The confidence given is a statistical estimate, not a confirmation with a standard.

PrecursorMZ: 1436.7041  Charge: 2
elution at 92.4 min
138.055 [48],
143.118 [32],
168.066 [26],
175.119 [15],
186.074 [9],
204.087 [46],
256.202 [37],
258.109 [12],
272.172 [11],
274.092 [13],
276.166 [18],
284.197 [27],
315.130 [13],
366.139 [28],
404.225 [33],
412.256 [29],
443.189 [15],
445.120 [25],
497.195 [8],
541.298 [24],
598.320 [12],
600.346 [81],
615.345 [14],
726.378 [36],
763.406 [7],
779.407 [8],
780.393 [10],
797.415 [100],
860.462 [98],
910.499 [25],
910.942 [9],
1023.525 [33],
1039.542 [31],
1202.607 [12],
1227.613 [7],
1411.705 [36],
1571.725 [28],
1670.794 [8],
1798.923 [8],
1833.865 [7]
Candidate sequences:
1) [Carbamidomethyl]-LLQEGQALEYVC[Carbamidomethyl]PSGFYPYPVQTR (confidence 75%)
Measured neutral mass: 2871.394 Da
What each peak is:
y1 +R	175.119
y2 +T	276.166
y3 +Q	404.225
y5 +PV	600.346
y6 +Y	763.406
y7 +P	860.462
y8 +Y	1023.525
y10 +GF	1227.613
y12 +PS	1411.705
y13 +C[Carbamidomethyl]	1571.725
y14 +V	1670.794
y15 +Y	1833.865
b2 +[Carbamidomethyl]-LL	284.197
b3 +Q	412.256
b4 +E	541.298
b5 +G	598.320
b6 +Q	726.378
b7 +A	797.415
b8 +L	910.499
b9 +E	1039.542
b10 +Y	1202.607
b7-H2O	779.407
b7-NH3	780.393
a1	143.118
a2	256.202
internal QE	258.109
internal QEG	315.130
internal QEGQ	443.189

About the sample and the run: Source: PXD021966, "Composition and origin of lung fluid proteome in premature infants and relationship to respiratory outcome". Organism: Homo sapiens. Global proteomics of tracheal aspirate and plasma from intubated extremely premature infants with lung injury, to find the composition and origin of lung fluid proteins and candidate biomarkers of later respiratory outcome. This deposit contains tracheal aspirate and plasma runs from different infants. Sample conditions: material: blood plasma; clinical group: intubated premature infant with lung injury. Proteins were proteolysed with trypsin. Instrument = Q Exactive; fragmentation = HCD.